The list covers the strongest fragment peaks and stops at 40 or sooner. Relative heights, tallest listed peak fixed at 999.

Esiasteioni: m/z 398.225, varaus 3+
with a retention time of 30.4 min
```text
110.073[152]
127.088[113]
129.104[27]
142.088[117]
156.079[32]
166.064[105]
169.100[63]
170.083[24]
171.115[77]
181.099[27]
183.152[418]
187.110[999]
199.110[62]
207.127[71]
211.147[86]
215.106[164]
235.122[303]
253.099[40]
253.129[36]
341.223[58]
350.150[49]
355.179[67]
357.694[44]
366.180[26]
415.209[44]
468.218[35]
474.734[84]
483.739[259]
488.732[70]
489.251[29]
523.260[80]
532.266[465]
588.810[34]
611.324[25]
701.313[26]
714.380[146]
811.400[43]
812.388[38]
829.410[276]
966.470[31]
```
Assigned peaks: immonium H (110.073), y6++ (357.694), b3 (366.180), y6 (714.380)
Likeliest peptide: LHDIPNTVQR
Certainty: uncertain
Observed mass: 1191.653 Da

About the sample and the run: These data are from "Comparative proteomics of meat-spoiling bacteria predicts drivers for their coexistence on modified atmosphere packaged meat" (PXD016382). Sample conditions: material: bacterial cells; medium: meat simulation medium; time: exponential growth phase. The protease here was trypsin. The fragmentation method was HCD, and the measurements were made on Q Exactive HF-X.